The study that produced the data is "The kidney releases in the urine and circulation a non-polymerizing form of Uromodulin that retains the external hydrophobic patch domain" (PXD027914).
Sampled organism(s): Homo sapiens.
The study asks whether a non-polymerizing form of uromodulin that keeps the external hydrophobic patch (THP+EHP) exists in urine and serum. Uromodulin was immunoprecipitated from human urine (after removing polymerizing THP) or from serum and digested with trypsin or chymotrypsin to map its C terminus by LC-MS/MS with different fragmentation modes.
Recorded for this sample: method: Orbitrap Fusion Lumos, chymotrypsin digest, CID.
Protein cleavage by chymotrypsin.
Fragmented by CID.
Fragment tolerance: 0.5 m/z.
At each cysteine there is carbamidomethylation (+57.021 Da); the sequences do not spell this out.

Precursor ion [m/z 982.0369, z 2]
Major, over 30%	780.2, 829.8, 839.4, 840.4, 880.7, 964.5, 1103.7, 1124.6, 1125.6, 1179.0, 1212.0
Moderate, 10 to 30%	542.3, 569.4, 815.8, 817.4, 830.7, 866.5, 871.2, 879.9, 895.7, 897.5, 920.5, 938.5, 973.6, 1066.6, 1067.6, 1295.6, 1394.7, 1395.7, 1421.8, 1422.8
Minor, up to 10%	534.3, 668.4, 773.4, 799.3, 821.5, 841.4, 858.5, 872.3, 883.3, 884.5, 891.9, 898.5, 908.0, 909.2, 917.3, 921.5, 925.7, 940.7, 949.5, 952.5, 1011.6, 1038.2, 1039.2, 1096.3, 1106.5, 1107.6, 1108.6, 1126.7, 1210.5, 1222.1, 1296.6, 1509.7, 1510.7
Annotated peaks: 542.3 is y4 | 839.4 is y7 | 952.5 is y8 | 1066.6 is y9 | 1295.6 is y11 | 1394.7 is y12 | 1509.7 is y13 | 569.4 is b5 | 668.4 is b6 | 897.5 is b8 | 1011.6 is b9 | 1124.6 is b10 | 1421.8 is b13 | 780.2 is b14^2 | 829.8 is b15^2 | 879.9 is b16^2 | 1107.6 is b10-17 | 840.4 is y7+i | 898.5 is b8+i | 1067.6 is y9+i | 1108.6 is b10-17+i | 1125.6 is b10+i | 1296.6 is y11+i | 1395.7 is y12+i
Sequences that fit:
1. IKVLDVNDNIPSIHVTW [confident]
PTMs: none | Calculated mass: 1962.0575 Da | Explained intensity: 45% | Bonds covered: 10 of 16 | From protein: Protocadherin-12 (PCDH12, Q9NPG4) | Position in protein: 340-356